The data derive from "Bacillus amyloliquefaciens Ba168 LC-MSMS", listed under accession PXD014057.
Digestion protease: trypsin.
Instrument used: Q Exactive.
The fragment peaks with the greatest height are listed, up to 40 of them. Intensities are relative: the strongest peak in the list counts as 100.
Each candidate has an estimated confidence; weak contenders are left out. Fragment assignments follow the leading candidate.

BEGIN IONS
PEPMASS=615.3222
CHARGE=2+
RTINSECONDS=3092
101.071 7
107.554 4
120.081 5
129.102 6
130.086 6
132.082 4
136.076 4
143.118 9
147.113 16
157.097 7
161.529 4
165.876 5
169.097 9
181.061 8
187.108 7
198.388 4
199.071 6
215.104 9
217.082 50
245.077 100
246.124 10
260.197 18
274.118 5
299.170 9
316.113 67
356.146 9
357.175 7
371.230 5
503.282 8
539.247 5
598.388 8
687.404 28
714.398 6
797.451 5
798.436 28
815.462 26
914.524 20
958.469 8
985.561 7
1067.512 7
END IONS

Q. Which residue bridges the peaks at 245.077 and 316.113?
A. It works out to 71.036, which fits alanine (A) (residue mass 71.037).

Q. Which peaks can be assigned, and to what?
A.
147.113 → y1
260.197 → y2
503.282 → y4
687.404 → y6
815.462 → y7
914.524 → y8
985.561 → y9
245.077 → b2
316.113 → b3
129.102 → y1-H2O
130.086 → y1-NH3
371.230 → y3-H2O
797.451 → y7-H2O
798.436 → y7-NH3
217.082 → a2
299.170 → internal-AVQ
357.175 → internal-LNE
101.071 → Q immonium

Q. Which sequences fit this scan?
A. DEAVQALNELK 99%

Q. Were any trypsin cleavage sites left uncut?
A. No missed cleavages.

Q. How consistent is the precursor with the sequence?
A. The expected m/z is 615.3222, making the error -0.1 ppm.

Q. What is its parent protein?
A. Aldo/keto reductase (PV946_07930, A0AAP3YDG3), residues 134 to 144 (shared; other genes: 1).

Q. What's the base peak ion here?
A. That peak, m/z 245.077, is b2: the first 2 residues (DE), charge 1+.